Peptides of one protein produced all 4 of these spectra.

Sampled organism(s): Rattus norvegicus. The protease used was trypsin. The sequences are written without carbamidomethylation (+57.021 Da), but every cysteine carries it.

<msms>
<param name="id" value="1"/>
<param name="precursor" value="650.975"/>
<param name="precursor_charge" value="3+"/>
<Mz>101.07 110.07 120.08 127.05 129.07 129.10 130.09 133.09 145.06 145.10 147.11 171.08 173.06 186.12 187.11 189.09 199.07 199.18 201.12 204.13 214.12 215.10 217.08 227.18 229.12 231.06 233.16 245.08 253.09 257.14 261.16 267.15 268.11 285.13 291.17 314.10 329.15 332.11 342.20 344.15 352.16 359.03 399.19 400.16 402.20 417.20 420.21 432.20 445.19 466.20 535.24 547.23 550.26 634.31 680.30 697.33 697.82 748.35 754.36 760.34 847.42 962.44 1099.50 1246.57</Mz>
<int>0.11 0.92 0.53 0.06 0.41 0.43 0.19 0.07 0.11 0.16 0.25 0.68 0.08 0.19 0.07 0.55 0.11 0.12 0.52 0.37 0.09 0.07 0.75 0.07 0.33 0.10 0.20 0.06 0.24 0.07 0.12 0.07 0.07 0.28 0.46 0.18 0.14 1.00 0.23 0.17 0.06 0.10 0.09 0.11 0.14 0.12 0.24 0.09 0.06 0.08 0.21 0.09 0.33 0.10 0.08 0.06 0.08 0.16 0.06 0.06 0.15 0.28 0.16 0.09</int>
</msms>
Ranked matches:
1. TDDIIFFHN(deam)VNVDESGK	secure
Identified fragments: y1 at 147.11, y2 at 204.13, y3 at 291.17, y4 at 420.21, y5 at 535.24, y6 at 634.31, y7 at 748.35, y8 at 847.42, y9 at 962.44, y10 at 1099.50, y10++ at 550.26, y11 at 1246.57, y12++ at 697.33, b2 at 217.08, b3 at 332.11, b4 at 445.19, y1-H2O at 129.10, y1-NH3 at 130.09, y2-H2O at 186.12, y2-NH3 at 187.11, y4-H2O at 402.20, b2-H2O at 199.07, b3-H2O at 314.10, a2 at 189.09, a4 at 417.20, int. SG-H2O at 127.05, int. SG at 145.06, int. II-CO at 199.18, int. DI-CO at 201.12, int. VN at 214.12, int. N(deam)V at 215.10, int. II at 227.18, int. DI at 229.12, int. DD at 231.06, int. IF-CO at 233.16, int. DE at 245.08, int. HN(deam) at 253.09, int. FH-CO at 257.14, int. IF at 261.16, int. FH at 285.13, int. N(deam)VN at 329.15, int. DII at 342.20, int. DDI at 344.15, int. HN(deam)V at 352.16, int. FHN(deam) at 400.16, int. FFH at 432.20, int. HN(deam)VN at 466.20, int. FFHN(deam) at 547.23, immonium H at 110.07, immonium F at 120.08, y12++ iso1 at 697.82

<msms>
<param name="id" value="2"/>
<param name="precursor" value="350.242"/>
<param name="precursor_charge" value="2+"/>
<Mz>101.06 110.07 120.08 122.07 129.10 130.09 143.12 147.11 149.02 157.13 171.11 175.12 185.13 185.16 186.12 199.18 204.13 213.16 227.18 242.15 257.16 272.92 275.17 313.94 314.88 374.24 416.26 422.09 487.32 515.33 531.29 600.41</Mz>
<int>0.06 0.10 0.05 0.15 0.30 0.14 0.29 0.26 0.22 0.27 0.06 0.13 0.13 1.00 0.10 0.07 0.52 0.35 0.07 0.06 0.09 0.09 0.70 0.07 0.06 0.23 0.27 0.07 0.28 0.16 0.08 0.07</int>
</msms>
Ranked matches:
1. VILVAGK	secure
Identified fragments: y1 at 147.11, y2 at 204.13, y3 at 275.17, y4 at 374.24, y5 at 487.32, y6 at 600.41, b2 at 213.16, y1-H2O at 129.10, y1-NH3 at 130.09, y2-H2O at 186.12, y3-H2O at 257.16, a2 at 185.16, int. VA-CO at 143.12, int. VA at 171.11, int. IL-CO at 199.18, int. IL at 227.18

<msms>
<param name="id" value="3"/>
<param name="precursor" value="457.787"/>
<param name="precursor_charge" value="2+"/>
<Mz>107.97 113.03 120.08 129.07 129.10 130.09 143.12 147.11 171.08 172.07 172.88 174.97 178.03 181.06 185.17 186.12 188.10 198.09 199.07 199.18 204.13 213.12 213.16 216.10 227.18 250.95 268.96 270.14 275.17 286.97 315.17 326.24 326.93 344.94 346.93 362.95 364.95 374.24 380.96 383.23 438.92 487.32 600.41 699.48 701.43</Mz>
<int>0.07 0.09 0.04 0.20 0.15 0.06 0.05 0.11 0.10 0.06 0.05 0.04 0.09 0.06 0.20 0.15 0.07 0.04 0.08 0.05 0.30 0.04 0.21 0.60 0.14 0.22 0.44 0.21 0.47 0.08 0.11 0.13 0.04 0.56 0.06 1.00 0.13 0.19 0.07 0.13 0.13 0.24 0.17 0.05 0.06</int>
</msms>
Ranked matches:
1. TNVILVAGK	secure
Identified fragments: y1 at 147.11, y2 at 204.13, y3 at 275.17, y4 at 374.24, y5 at 487.32, y6 at 600.41, y7 at 699.48, b2 at 216.10, b3 at 315.17, y1-H2O at 129.10, y1-NH3 at 130.09, y2-H2O at 186.12, b2-H2O at 198.09, b2-NH3 at 199.07, a2 at 188.10, int. VIL at 326.24

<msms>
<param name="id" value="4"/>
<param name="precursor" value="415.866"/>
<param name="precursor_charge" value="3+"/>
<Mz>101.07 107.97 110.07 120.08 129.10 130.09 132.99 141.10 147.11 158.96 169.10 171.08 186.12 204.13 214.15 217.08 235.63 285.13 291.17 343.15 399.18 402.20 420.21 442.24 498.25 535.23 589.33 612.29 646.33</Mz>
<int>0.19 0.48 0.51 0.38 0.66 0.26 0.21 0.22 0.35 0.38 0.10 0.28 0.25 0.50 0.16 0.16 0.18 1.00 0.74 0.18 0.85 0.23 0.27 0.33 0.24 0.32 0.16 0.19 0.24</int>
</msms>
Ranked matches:
1. FHNVNVDESGK	secure
Identified fragments: y1 at 147.11, y2 at 204.13, y3 at 291.17, y4 at 420.21, y5 at 535.23, b2 at 285.13, b3 at 399.18, b4 at 498.25, b5 at 612.29, y1-H2O at 129.10, y1-NH3 at 130.09, y2-H2O at 186.12, y4-H2O at 402.20, int. ES at 217.08, immonium H at 110.07, immonium F at 120.08

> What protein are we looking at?
Odorant binding protein I f (Obp1f, Q9QYU9).

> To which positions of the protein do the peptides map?
TDDIIFFHNVNVDESGK (110-126), FHNVNVDESGK (116-126), TNVILVAGK (128-136), VILVAGK (130-136).

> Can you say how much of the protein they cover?
The peptides include 26 of the 173 residues of the protein (15%).